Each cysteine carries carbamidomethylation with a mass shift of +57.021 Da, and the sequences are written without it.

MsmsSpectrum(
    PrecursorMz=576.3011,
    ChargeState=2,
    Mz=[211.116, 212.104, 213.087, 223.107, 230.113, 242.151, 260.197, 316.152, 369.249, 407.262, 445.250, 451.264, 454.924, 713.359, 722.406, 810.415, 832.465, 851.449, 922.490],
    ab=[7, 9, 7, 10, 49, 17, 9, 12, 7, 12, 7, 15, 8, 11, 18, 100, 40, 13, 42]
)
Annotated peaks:
* 260.197 = y2
* 407.262 = y3
* 722.406 = y6
* 851.449 = y7
* 922.490 = y8
* 230.113 = b2
* 212.104 = b2-H2O
* 213.087 = b2-NH3
* 316.152 = int(SLD)
Interpretation: TQAESLDFLK [confident, 99%]
Precursor mass error: +0.6 ppm | Matched intensity: 44% | Bonds covered: 5 of 9 | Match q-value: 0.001 | Order taken from the database: T1-Q2, S5-D7, L9-K10

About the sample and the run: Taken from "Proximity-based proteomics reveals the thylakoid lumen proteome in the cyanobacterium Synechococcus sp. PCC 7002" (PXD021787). Species in the dataset: Synechococcus sp. and Picosynechococcus sp. PCC 7002. Proteolysis: trypsin. What were the spectra measured on? Q Exactive HF-X. Fragments with a clear isotope pattern were recalculated as singly charged ions.